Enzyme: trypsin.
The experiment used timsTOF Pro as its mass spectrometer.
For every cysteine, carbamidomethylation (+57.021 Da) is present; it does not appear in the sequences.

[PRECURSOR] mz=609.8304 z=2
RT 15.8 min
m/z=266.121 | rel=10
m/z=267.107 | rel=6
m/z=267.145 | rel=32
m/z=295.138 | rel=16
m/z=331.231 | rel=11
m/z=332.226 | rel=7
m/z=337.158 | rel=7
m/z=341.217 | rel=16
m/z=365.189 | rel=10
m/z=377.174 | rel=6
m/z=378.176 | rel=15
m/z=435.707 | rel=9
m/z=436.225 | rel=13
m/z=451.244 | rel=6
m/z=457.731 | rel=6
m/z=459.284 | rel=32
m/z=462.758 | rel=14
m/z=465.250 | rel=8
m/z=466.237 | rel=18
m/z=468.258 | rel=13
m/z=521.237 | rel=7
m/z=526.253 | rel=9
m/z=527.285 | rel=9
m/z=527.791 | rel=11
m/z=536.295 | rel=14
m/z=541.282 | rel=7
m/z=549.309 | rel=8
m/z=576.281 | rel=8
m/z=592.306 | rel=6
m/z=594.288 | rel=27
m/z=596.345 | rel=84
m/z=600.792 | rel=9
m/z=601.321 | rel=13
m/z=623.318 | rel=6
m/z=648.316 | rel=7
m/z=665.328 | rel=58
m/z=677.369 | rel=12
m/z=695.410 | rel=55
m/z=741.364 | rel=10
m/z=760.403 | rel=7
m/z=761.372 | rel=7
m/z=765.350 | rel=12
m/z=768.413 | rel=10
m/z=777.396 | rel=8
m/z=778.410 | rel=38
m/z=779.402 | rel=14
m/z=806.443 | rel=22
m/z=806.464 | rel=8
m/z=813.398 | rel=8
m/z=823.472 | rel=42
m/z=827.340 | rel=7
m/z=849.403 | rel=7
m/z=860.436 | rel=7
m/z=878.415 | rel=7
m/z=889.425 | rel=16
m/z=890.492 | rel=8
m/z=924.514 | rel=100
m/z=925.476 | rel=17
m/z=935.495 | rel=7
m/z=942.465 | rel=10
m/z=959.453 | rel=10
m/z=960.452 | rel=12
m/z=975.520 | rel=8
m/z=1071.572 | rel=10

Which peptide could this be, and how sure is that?
FFTQVHQAIK
Certainty: high
Runners-up: none close

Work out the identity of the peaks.
266.121 int HQ
267.145 a2
295.138 b2
331.231 y3
337.158 int HQA
365.189 int QVH
378.176 b3-H2O
435.707 b7-H2O++
436.225 int VHQA
459.284 y4
462.758 y8++
466.237 int TQVH
527.285 y9-H2O++
527.791 y9-NH3++
536.295 y9++
596.345 y5
601.321 precursor-NH3++
623.318 b5
695.410 y6
806.443 y7-NH3
823.472 y7
924.514 y8
959.453 b8
960.452 b8 isotope
1071.572 y9

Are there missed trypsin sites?
No missed sites.

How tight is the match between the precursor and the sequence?
The calculated m/z comes out at 609.8351, for an error of -7.7 ppm.